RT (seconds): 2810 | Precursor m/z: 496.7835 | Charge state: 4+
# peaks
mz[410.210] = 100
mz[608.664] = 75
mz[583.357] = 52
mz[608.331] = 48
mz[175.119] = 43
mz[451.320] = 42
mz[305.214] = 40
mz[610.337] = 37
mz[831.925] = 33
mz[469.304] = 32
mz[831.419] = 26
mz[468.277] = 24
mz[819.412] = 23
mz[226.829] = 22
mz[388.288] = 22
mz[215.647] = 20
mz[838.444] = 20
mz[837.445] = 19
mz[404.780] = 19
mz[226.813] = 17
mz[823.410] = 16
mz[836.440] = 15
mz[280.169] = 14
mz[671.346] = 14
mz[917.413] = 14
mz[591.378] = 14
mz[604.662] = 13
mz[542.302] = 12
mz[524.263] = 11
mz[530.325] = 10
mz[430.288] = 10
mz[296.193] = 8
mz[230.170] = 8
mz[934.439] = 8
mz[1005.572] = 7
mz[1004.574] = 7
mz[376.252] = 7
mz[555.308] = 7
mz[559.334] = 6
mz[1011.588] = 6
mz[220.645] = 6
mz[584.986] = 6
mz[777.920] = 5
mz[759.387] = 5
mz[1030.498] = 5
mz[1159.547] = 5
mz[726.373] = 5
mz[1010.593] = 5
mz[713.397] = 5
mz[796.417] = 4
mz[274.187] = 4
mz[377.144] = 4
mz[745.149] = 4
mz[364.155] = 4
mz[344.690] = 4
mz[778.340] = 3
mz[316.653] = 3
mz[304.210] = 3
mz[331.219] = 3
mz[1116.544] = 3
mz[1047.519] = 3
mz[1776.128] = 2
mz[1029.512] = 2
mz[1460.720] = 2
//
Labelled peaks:
ion	m/z
y1 +R	175.12
y2 +R	331.22
y3 +V	430.29
y3++	215.65
y4 +E	559.33
y4++	280.17
y5++ +E	344.69
y6 +M	819.41
y6++	410.21
y7 +D	934.44
y8 +I	1047.52
y8++	524.26
b1 +[+304.2071]-A	376.25
b2++ +K[+304.2071]	404.78
b3++ +E	469.30
b5++ +ID	583.36
b7++ +ME	713.40
b8++ +E	777.92
y4-NH3	542.30
y5-NH3	671.35
y7-NH3	917.41
y8-H2O	1029.51
y8-NH3	1030.50
y9-NH3	1159.55
y10-NH3++	796.42
cleaved tag	305.21
First choice: [+304.2071]-AK[+304.2071]EIDMEEVRR
Conf.: 0.99
Alternatives: none
Mods: a TMTpro tag on the N-terminus and a TMTpro tag on K2 | Theoretical neutral mass: 1983.1068 Da | Error: -1.0 ppm | Explained intensity: 45% | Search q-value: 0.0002 | From protein: Thioredoxin (trx, Q6MRB6) | Position in protein: 103-113

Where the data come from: Biological source: Bdellovibrio bacteriovorus HD100. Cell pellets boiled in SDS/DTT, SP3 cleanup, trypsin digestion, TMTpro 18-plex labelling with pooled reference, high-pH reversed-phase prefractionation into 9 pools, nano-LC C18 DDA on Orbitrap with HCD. Sample details: strain: HD100 and K-12 MG1655; material: cell pellet; genotype: wild type; medium: Ca/HEPES buffer. The proteins had been digested by trypsin. The mass spectrometer used for acquisition was Orbitrap Fusion Lumos.